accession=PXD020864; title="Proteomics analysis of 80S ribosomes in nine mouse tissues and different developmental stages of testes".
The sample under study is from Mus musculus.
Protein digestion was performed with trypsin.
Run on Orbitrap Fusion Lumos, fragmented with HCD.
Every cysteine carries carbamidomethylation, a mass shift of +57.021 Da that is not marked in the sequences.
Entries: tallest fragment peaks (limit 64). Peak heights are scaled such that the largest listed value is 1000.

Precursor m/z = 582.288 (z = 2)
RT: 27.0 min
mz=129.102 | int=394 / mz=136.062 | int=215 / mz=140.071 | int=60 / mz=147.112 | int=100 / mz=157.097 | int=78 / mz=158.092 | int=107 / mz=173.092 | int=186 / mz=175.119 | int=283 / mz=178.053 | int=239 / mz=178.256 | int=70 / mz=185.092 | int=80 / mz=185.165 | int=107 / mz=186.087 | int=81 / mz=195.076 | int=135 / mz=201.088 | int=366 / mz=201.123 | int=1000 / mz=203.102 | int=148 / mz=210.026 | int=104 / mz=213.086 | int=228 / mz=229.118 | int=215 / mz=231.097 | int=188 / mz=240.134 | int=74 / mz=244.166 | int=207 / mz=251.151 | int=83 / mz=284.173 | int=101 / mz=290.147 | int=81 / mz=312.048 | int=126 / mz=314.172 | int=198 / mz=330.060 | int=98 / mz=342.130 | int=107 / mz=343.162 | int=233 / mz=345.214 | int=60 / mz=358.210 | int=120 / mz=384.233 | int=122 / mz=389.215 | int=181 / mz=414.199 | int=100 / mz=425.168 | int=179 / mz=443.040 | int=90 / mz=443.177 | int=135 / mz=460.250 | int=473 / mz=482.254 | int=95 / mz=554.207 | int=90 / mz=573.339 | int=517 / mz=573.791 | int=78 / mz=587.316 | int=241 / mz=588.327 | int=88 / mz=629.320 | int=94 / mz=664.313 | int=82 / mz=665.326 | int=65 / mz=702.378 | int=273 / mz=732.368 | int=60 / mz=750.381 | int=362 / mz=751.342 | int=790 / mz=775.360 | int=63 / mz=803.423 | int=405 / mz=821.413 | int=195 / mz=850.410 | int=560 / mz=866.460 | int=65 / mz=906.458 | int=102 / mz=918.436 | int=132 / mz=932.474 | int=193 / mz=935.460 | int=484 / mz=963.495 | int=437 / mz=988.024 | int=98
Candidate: DINAYNGATPK
Probability correct: 99%
Competing matches: none in contention
Explained intensity: 30%; Bonds covered: 7 of 10; Protein match: Peroxiredoxin-6 (Prdx6b, Q8BG37); Residues whose order the peaks leave open: D1-I2, N6-A8
Marked peaks:
- a2, 201.12
- y9, 935.46
- y1-H2O, 129.10
- y7, 750.38
- y6, 587.32
- b3, 343.16
- b2, 229.12
- y2, 244.17
- y8, 821.41
- y9-NH3, 918.44
- b4, 414.20
- y1, 147.11
- y3, 345.21
- y7-H2O, 732.37